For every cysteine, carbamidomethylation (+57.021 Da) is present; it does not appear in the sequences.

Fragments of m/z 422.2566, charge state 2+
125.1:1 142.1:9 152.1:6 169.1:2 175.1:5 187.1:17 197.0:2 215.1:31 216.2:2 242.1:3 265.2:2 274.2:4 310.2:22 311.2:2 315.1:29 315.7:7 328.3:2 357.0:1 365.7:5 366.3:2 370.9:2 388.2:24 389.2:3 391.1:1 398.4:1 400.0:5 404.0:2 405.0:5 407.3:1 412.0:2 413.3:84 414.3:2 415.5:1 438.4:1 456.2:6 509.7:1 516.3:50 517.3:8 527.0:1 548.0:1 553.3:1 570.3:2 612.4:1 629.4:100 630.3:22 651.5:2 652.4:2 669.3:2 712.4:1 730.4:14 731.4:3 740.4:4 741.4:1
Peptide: LTIQNVR (confidence 0.99)
Chemical formula: C36H66N12O11
Monoisotopic mass: 842.4974 Da
Error: +1.5 ppm
Cleavages seen: 6 of 6
Source protein: Uncharacterized protein Rv0479c (Rv0479c, P9WKV7)
Location: 196-202
Measured neutral mass: 842.499 Da
Marked peaks:
  175.1 y1
  187.1 a2
  197.0 b2-H2O
  215.1 b2
  274.2 y2
  310.2 b3-H2O
  315.1 y5^2
  365.7 y6^2
  388.2 y3
  389.2 y3 M+1
  413.3 precursor-H2O^2
  456.2 b4
  516.3 y4
  517.3 y4 M+1
  629.4 y5
  630.3 y5 M+1
  652.4 b6-NH3
  669.3 b6
  730.4 y6
  731.4 y6 M+1

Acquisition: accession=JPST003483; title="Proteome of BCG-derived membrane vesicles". The origin of the sample is Mycobacterium tuberculosis variant bovis BCG. Experimental condition: strain: BCG; material: membrane vesicles; extract: SDS-PAGE in-gel tryptic digest. Protease: trypsin. Recorded on LTQ Orbitrap Velos Pro. The fragment scans are low resolution (about ±0.5 m/z).